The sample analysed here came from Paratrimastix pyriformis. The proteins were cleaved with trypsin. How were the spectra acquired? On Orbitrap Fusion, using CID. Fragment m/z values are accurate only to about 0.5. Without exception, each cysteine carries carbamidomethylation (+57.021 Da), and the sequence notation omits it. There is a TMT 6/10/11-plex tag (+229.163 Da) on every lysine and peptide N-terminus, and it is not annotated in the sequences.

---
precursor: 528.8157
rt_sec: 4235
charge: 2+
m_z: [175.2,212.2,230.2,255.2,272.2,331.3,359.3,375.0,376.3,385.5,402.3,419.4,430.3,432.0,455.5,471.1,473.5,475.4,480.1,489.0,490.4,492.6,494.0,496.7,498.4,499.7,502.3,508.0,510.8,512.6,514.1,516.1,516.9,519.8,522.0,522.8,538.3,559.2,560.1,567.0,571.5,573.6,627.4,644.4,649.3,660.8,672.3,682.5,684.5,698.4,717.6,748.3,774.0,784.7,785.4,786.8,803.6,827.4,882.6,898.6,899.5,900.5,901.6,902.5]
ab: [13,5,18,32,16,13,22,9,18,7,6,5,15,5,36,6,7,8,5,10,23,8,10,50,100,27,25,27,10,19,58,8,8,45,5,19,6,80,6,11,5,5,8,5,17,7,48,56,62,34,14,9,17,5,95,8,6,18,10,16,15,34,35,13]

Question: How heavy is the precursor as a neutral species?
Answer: The calculation (m/z − 1.00728) × 2 returns 1055.617 Da.

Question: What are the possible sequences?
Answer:
1) EAEILPR (99%)

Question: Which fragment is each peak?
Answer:
y1 175.2
y2 272.2
a1 331.3
b1 359.3
a2 402.3
b2 430.3
y4 498.4
p-H2O^2 519.8
b3 559.2
b3 isotope 560.1
y5 627.4
a4 644.4
b4 672.3
y6 698.4
b5 785.4
b6 882.6

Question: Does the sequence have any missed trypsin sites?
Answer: It has none.

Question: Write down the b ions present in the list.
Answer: b1, b2, b3, b4, b5 and b6.

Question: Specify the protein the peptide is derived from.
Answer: UPF0528 protein (PAPYR_4569, A0ABQ8UP72), residues 193 to 199.

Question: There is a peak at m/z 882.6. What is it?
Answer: The signal at m/z 882.6 is annotated b6: the first 6 residues (EAEILP), charge 1+.